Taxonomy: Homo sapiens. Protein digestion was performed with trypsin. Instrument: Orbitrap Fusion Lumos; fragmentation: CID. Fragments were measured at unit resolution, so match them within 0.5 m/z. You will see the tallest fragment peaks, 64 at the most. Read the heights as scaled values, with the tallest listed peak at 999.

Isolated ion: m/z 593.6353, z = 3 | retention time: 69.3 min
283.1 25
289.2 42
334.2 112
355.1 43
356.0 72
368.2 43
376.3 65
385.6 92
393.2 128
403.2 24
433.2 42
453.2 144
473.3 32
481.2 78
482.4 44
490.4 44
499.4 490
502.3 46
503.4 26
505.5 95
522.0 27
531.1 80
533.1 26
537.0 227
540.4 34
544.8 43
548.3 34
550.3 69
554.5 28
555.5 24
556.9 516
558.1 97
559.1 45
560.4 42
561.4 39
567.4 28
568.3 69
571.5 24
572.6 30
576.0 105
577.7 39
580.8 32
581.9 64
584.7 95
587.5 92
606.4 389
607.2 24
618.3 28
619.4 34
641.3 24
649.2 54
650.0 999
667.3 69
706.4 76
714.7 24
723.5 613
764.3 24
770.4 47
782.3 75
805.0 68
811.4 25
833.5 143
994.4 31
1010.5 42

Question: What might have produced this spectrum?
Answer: LGYFSVDPDSHQGK[TMT6plex] (very high, 99%)

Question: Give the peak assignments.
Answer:
334.2: b3
376.3: y1
393.2: y5^2+
433.2: y2
453.2: a4
481.2: b4
499.4: y7^2+
537.0: y12^3+
556.9: y8^2+
568.3: b5
606.4: y9^2+
650.0: y10^2+
667.3: b6
723.5: y11^2+
764.3: b7-H2O
782.3: b7
805.0: y12^2+
833.5: y13^2+
994.4: b9

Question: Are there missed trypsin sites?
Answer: None present.